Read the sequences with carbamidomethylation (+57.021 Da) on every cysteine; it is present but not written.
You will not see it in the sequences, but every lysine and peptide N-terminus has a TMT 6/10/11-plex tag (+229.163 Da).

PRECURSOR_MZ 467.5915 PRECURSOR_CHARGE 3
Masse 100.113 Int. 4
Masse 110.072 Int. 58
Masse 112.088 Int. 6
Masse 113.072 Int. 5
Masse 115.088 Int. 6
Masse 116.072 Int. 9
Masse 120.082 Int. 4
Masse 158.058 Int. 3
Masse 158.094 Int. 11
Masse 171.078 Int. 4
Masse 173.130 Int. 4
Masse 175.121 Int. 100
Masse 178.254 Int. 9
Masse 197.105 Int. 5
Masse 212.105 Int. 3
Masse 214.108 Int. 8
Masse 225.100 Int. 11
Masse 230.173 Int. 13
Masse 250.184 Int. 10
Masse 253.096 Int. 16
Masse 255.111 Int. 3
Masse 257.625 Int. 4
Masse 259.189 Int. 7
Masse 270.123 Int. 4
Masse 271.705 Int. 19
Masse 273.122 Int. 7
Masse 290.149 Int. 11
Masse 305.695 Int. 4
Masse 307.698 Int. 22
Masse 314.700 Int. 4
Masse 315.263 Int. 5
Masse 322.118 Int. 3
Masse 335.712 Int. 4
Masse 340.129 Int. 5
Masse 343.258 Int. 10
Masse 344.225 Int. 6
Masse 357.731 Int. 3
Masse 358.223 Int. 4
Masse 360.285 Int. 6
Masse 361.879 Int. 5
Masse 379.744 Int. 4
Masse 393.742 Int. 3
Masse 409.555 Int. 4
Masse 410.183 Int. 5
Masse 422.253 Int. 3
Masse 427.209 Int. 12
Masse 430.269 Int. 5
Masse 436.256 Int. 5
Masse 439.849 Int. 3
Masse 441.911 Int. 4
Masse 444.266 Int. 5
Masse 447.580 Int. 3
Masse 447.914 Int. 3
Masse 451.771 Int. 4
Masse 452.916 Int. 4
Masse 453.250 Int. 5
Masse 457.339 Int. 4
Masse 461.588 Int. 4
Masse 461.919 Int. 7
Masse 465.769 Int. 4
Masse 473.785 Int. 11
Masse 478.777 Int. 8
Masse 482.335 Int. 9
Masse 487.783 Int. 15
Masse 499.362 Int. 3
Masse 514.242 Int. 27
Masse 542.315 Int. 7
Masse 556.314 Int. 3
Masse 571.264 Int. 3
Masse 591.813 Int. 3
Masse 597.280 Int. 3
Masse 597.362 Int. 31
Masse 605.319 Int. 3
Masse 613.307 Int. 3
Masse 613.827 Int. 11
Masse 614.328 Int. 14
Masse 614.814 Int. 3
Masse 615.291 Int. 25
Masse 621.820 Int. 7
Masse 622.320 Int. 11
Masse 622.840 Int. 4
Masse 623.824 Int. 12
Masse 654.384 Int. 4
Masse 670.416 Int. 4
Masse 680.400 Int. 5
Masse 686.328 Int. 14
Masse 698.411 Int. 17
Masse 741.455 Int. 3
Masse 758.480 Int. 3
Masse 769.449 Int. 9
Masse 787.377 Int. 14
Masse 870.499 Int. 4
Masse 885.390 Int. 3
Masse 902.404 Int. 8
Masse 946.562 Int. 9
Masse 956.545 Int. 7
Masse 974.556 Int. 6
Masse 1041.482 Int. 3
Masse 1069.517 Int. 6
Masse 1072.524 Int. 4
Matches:
1. IRDTATSHDR (0.99)
PTMs: only the fixed ones | Monoisotopic mass: 1399.7371 Da | Precursor error: +11.1 ppm | Cleavages seen: 9 of 9 | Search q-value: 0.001 | Precursor neutral mass: 1399.753 Da | Order not shown by the fragments: none
Identified fragments: [(110.072, "H immonium"), (112.088, "R-NH3 immonium"), (158.094, "y1-NH3"), (175.121, "y1"), (197.105, "internal SH-CO"), (214.108, "y3²⁺"), (225.100, "internal SH"), (230.173, "whole tag"), (250.184, "b2²⁺"), (253.096, "internal HD"), (257.625, "y4²⁺"), (273.122, "y2-NH3"), (290.149, "y2"), (307.698, "b3²⁺"), (315.263, "a1"), (322.118, "internal SHD-H2O"), (340.129, "internal SHD"), (343.258, "b1"), (358.223, "b4²⁺"), (393.742, "b5²⁺"), (410.183, "y3-NH3"), (427.209, "y3"), (444.266, "b6²⁺"), (461.588, "prec-H2O³⁺"), (461.919, "prec-NH3³⁺"), (478.777, "b7-H2O²⁺"), (482.335, "b2-NH3"), (487.783, "b7²⁺"), (499.362, "b2"), (514.242, "y4"), (556.314, "b8²⁺"), (597.280, "y5-H2O"), (597.362, "b3-NH3"), (605.319, "b9-NH3²⁺"), (613.827, "b9²⁺"), (614.328, "b9²⁺+i"), (615.291, "y5"), (686.328, "y6"), (698.411, "b4-NH3"), (769.449, "b5-NH3"), (787.377, "y7"), (870.499, "b6-NH3"), (902.404, "y8"), (946.562, "a7"), (956.545, "b7-H2O"), (974.556, "b7"), (1041.482, "y9-NH3")]

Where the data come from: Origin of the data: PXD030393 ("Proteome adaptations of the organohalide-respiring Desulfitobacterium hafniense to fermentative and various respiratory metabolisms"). Sample from Desulfitobacterium hafniense DCB-2. Recorded for this sample: strain: DCB-2; material: cells; extract: OFF-Gel peptide fraction; fraction: 10. The peptides come from proteins digested with trypsin. Which instrument and fragmentation? Orbitrap Fusion Lumos and HCD.